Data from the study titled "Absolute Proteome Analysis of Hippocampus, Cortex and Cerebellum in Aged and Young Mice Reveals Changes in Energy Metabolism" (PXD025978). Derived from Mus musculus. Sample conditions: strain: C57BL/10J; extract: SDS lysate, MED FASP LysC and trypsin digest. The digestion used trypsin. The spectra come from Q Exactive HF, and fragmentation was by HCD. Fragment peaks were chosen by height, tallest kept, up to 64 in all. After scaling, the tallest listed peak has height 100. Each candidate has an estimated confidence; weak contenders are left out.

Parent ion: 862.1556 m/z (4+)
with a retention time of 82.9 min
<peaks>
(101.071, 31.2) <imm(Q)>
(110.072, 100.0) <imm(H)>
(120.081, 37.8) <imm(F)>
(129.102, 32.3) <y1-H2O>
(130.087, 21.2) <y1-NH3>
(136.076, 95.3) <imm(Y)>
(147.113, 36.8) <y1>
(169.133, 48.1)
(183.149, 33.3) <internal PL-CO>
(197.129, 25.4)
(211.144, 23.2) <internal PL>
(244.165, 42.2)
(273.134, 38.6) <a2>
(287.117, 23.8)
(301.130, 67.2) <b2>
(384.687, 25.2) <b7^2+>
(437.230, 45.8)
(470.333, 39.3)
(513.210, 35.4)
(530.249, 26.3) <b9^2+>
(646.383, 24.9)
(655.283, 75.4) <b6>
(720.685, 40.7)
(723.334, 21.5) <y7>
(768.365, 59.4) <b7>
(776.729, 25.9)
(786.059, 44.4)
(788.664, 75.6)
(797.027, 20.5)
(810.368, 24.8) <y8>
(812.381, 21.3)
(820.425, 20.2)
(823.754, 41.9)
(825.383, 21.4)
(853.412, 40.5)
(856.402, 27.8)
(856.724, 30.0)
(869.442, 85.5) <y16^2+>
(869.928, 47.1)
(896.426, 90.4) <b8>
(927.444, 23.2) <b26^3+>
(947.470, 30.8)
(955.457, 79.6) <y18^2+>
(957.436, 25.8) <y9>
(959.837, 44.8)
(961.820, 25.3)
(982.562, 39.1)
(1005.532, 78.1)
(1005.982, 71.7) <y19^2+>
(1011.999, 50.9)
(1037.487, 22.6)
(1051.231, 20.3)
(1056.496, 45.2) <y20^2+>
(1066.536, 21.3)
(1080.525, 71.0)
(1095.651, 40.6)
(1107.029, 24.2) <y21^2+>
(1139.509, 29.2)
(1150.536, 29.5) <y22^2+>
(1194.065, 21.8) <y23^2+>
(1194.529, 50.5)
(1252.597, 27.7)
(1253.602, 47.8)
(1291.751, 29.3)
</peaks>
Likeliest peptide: HYPEAGIQYSSTTTGDGRPLDIEFSGSCSLEK
Confidence: near certain
Molecular formula: C148H225N39O54S | Mass error: +4.4 ppm | Explained intensity: 48% | Cleavages seen: 16 of 31 | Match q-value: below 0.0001 | From protein: NADH dehydrogenase [ubiquinone] 1 alpha subcomplex subunit 10, mitochondrial (Ndufa10, Q99LC3) | Position in protein: 85-116 | Observed mass: 3444.593 Da